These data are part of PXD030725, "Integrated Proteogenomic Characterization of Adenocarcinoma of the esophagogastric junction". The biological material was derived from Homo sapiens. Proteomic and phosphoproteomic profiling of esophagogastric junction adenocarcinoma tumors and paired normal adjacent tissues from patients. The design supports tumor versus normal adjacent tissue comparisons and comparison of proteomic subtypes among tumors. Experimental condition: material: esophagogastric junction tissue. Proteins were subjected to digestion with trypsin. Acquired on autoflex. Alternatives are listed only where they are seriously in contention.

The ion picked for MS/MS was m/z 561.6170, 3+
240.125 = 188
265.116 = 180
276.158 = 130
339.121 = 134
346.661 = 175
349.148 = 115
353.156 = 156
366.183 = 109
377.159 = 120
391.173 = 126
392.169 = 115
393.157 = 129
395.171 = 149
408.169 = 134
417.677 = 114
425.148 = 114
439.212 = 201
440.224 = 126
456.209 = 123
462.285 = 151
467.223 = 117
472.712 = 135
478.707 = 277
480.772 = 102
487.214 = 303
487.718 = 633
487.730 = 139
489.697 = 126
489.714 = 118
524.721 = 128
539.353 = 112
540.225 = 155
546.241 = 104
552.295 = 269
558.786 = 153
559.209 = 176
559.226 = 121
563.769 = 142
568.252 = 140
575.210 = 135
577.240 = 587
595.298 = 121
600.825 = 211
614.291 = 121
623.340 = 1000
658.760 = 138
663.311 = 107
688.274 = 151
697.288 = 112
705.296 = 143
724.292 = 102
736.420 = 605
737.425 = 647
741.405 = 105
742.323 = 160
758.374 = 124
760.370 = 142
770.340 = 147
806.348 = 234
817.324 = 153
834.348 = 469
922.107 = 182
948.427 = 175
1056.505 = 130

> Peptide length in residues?
Length: 13 residues.

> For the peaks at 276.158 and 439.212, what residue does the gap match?
Spacing 163.054 -> tyrosine (Y), residue mass 163.063.

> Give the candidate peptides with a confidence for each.
M[+15.9949]KDWQEIIALYEK
Confidence: 99%

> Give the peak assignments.
276.158 [y2]; 353.156 [b5 2+]; 417.677 [b6 2+]; 439.212 [y3]; 480.772 [y8-H2O 2+]; 552.295 [y4]; 559.209 [int(DWQE)]; 559.226 [b4-H2O]; 577.240 [b4]; 623.340 [y5]; 688.274 [b5-NH3]; 705.296 [b5]; 736.420 [y6]; 760.370 [b12-NH3 2+]; 770.340 [b6-CH4SO]; 806.348 [a6]; 817.324 [b6-NH3]; 834.348 [b6]

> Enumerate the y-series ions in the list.
y2, y3, y4, y5 and y6.

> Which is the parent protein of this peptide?
CDK5 regulatory subunit-associated protein 3 (CDK5RAP3, Q96JB5), residues 94 to 106.

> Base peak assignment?
The peak at m/z 623.340 is assigned to y5, which represents the last 5 residues (ALYEK), charge 1+.

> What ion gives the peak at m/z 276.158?
m/z 276.158, ion y2, the last 2 residues (EK), charge 1+.